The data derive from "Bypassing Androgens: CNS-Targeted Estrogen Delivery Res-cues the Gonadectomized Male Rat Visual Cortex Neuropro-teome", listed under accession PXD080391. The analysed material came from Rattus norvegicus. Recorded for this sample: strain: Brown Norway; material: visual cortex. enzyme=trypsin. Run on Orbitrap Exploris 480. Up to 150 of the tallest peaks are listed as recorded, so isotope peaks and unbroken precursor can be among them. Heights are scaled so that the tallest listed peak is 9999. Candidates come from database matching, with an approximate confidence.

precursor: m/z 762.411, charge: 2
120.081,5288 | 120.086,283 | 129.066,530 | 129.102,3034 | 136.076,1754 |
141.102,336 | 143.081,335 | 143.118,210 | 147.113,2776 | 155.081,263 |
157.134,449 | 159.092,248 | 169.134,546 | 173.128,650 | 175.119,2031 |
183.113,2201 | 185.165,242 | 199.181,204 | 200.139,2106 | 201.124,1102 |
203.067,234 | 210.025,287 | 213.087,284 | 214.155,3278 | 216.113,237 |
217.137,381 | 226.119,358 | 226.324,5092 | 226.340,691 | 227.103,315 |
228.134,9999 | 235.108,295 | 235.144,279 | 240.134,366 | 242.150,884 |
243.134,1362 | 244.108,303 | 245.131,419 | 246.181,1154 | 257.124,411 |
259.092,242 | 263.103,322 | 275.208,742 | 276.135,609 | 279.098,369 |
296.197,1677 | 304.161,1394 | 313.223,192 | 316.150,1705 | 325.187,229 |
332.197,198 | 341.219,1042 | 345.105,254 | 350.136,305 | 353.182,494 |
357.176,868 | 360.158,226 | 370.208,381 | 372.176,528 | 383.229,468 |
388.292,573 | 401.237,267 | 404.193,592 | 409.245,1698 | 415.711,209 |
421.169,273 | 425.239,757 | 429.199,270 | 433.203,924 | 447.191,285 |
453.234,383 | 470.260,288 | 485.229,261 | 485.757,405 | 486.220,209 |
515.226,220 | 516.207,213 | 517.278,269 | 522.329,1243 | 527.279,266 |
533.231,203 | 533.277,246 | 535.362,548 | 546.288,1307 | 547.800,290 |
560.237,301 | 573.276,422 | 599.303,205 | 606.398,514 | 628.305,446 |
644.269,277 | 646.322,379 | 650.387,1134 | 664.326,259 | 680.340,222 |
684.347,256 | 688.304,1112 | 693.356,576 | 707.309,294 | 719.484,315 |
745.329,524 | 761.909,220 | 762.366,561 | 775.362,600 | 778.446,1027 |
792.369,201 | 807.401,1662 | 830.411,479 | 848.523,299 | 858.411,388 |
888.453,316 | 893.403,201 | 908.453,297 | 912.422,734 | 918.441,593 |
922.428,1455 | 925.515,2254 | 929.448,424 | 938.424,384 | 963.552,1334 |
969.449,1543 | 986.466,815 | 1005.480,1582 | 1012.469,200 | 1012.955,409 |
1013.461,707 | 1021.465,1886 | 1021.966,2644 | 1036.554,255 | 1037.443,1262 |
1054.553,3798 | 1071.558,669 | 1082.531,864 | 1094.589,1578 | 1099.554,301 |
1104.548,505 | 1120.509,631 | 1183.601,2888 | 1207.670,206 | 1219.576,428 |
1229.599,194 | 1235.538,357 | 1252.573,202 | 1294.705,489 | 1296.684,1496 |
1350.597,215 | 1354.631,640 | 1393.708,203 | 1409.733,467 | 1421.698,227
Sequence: LNLEEFQQLYVK
Conf.: 99%
Monoisotopic mass: 1522.8031 Da
Protein: Visinin-like protein 1 (Vsnl1, P62762)
Location: 43-54
Neutral mass: 1522.807 Da
Residues the ladder does not order: L1-N2
Fragment matches: 120.081 = immonium F, 129.102 = y_1-H2O, 136.076 = immonium Y, 147.113 = y_1, 200.139 = a_2, 228.134 = b_2, 246.181 = y_2, 313.223 = a_3, 341.219 = b_3, 357.176 = internal NLE, 370.208 = internal QQL, 372.176 = internal LEE, 404.193 = internal FQQ, 409.245 = y_3, 453.234 = b_4-NH3, 470.260 = b_4, 486.220 = internal NLEE, 517.278 = internal FQQL, 522.329 = y_4, 599.303 = b_5, 650.387 = y_5, 778.446 = y_6, 925.515 = y_7, 1036.554 = y_8-H2O, 1054.553 = y_8, 1183.601 = y_9, 1296.684 = y_10, 1393.708 = y_11-NH3
Apparently also in the isolation window: QLPFRGDDGIFDDNFIEER, 3+, precursor 761.69. Ions: 175.119 = y_1, 242.150 = b_2, 304.161 = y_2, 433.203 = y_3, 546.288 = y_4, 693.356 = y_5, 807.401 = y_6, 922.428 = y_7, 929.448 = b_8, 986.466 = b_9, 1099.554 = b_10, 1354.631 = y_11